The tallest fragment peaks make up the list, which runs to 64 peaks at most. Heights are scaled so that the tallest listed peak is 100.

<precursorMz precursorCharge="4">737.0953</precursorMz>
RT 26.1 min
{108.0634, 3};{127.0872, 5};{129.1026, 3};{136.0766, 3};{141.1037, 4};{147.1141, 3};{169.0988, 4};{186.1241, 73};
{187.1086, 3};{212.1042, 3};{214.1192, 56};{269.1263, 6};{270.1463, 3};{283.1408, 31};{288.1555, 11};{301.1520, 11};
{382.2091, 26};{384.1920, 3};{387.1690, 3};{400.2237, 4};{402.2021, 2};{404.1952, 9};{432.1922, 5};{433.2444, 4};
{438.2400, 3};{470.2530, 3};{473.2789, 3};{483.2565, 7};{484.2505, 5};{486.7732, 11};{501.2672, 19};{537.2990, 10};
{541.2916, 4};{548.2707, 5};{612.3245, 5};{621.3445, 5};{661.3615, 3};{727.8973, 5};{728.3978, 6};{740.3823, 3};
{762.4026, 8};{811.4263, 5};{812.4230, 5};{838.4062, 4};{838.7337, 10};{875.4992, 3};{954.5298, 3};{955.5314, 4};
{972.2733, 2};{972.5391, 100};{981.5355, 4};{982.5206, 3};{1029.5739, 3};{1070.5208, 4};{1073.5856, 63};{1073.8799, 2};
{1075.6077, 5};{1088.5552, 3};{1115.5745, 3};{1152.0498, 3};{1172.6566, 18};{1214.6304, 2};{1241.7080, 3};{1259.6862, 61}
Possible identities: {"GPNYPNYAMN[+0.9840]VGHQGEYAGIAQAAHSAR": "possible", "GPNYPNYAMNVGHQ[+0.9840]GEYAGIAQAAHSAR": "unlikely", "GPNYPNYAMNVGHQGEYAGIAQAAHSAR via the M+1 peak": "unlikely"}
Marked peaks, taking the likeliest candidate:
127.0872,a2
136.0766,Imm-Y
269.1263,b3
404.1952,a4
432.1922,b4
470.2530,y4
541.2916,y5
612.3245,y6
740.3823,y7
811.4263,y8
812.4230,y8 13C
838.7337,y24(3+)
981.5355,y10
1070.5208,y21(2+)
1152.0498,y22(2+)

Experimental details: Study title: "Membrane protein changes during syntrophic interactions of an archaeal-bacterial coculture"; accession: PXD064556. Organisms in this study: Nitratidesulfovibrio vulgaris str. Hildenborough and Methanococcus maripaludis S2. Conditions of this sample: treatment: monoculture; material: whole cells; medium: CCMA medium, anaerobic, 37 °C; time: stationary phase. The enzyme used for digestion was trypsin. Instrument: Orbitrap Exploris 480, HCD.